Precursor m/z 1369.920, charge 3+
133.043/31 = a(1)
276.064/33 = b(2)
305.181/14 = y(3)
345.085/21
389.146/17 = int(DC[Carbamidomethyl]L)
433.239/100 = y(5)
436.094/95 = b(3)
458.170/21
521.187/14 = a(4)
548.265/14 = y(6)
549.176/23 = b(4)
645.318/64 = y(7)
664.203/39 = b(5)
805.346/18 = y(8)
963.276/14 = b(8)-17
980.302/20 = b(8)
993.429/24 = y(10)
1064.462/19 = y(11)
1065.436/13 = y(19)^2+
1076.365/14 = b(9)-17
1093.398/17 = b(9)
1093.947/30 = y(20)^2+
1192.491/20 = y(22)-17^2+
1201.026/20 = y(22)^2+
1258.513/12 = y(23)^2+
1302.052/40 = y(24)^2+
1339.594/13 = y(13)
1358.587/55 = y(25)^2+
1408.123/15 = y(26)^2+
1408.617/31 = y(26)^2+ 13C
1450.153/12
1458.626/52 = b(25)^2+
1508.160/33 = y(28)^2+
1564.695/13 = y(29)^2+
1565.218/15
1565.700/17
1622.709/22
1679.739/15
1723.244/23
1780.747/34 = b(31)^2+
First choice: C[Carbamidomethyl]DC[Carbamidomethyl]LDSNDIVTVLSDTIGEC[Carbamidomethyl]EDKEFQASTC[Carbamidomethyl]PN[Deamidated]GASAK
Chance of being right: 98%
Also possible: -
Modified residues: carbamidomethylation on C1, carbamidomethylation on C3, carbamidomethylation on C20, carbamidomethylation on C30 and deamidation on N32; Formula: C165H263N45O69S4; Calculated monoisotopic mass: 4106.7337 Da; Intensity explained: 87%; Bonds covered: 22 of 36; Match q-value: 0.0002; Observed mass: 4106.738 Da; Order not fixed by the main ion series: C1-D2, S6-D8, V10-T11, T16-I17, E19-E24, S28-T29, G33-A34, S35-K37

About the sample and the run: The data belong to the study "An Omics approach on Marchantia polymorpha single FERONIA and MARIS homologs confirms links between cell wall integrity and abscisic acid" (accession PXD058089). The sample under study is from Marchantia polymorpha. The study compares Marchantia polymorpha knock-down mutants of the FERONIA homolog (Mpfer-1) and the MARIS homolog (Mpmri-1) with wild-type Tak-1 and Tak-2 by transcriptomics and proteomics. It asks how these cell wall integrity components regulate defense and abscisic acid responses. Sample conditions: run type: fraction series; material: thallus with rhizoids; pooled conditions: Tak-1, Tak-2, Mpfer-1, Mpmri-1; extract: strong cation exchange fractionation; fraction: SCX fraction 5. Proteolysis: trypsin. Spectra were acquired by HCD fragmentation; the instrument was Q Exactive Plus.